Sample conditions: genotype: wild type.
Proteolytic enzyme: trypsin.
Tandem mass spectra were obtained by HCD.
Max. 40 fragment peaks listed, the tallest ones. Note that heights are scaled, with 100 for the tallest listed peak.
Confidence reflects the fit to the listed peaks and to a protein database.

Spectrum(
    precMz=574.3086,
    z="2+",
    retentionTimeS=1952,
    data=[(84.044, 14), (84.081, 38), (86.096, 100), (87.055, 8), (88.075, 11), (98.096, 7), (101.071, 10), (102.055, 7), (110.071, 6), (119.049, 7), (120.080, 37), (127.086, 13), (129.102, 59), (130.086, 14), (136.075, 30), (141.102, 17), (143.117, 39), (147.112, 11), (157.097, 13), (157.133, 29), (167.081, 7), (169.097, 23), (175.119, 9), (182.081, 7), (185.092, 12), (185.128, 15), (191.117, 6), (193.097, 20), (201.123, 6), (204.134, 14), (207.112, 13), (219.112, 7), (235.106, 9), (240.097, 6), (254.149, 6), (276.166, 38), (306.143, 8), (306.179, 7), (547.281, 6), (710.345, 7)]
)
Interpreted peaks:
mz,ion
175.119,y1 +R
276.166,y2 +T
547.281,y5 +GVD
710.345,y6 +Y
157.097,b1 +[+57.0215]-V
254.149,b2 +P
129.102,a1
86.096,imm. L/I
136.075,imm. Y
Suggested sequence: [+57.0215]-VPAIYGVDTR
Estimated confidence: 70%
Measured neutral mass: 1146.603 Da